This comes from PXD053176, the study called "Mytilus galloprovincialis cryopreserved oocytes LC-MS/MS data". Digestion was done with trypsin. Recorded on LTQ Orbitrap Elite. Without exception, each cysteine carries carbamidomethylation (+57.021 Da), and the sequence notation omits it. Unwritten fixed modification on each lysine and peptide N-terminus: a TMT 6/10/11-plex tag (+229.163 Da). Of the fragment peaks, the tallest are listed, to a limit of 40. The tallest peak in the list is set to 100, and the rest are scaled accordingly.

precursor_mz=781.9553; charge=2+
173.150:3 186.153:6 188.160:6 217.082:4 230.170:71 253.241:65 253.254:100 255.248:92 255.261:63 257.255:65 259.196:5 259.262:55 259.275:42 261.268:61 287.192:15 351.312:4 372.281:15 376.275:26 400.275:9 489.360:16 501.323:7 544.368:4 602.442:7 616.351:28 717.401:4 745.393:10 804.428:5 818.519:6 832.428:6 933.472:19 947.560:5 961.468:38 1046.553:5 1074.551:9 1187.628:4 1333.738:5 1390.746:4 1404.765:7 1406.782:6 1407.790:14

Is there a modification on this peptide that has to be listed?
No, none.

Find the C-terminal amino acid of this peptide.
Lysine [K].

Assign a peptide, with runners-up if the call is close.
GLTDESEILK
Confidence in the match: confident, 99%

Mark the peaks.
[(230.170, "intact tag"), (259.196, "a1"), (287.192, "b1"), (372.281, "a2"), (376.275, "y1"), (400.275, "b2"), (489.360, "y2"), (501.323, "b3"), (602.442, "y3"), (616.351, "b4"), (717.401, "a5"), (745.393, "b5"), (804.428, "a6"), (818.519, "y5"), (832.428, "b6"), (933.472, "a7"), (947.560, "y6"), (961.468, "b7"), (1046.553, "a8"), (1074.551, "b8"), (1187.628, "b9")]